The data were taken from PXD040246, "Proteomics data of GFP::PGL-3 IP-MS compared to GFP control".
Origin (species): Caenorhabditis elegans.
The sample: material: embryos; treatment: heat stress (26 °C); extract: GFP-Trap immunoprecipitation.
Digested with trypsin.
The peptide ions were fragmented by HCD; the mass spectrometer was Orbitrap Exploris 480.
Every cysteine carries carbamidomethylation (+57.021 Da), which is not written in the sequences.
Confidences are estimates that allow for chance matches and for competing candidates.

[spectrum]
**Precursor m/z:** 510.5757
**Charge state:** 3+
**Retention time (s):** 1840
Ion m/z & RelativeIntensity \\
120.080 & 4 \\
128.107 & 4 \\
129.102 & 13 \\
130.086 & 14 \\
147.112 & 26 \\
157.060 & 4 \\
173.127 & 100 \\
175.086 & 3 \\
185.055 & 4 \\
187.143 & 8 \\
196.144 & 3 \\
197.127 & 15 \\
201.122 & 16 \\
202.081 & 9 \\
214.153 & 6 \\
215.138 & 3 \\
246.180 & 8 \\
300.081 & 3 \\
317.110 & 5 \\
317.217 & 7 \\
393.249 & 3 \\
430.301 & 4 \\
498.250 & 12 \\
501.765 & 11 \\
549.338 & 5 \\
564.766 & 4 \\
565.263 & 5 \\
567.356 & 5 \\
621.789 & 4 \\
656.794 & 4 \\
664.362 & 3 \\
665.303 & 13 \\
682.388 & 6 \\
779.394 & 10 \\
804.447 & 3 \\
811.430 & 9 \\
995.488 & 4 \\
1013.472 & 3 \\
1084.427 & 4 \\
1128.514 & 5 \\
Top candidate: SLSNDW[Oxidation]EDHLAVK (0.40)
Precursor neutral mass: 1528.705 Da
Fragment ions: 129.102 y1-H2O | 130.086 y1-NH3 | 147.112 y1 | 173.127 a2 | 201.122 b2 | 202.081 int SN | 246.180 y2 | 317.110 int SND | 317.217 y3 | 430.301 y4 | 498.250 y8-H2O 2+ | 564.766 y9 2+ | 565.263 y9 2+ isotope | 567.356 y5 | 621.789 y10 2+ | 656.794 y11-NH3 2+ | 665.303 y11 2+ | 682.388 y6 | 811.430 y7 | 995.488 y8-H2O | 1128.514 y9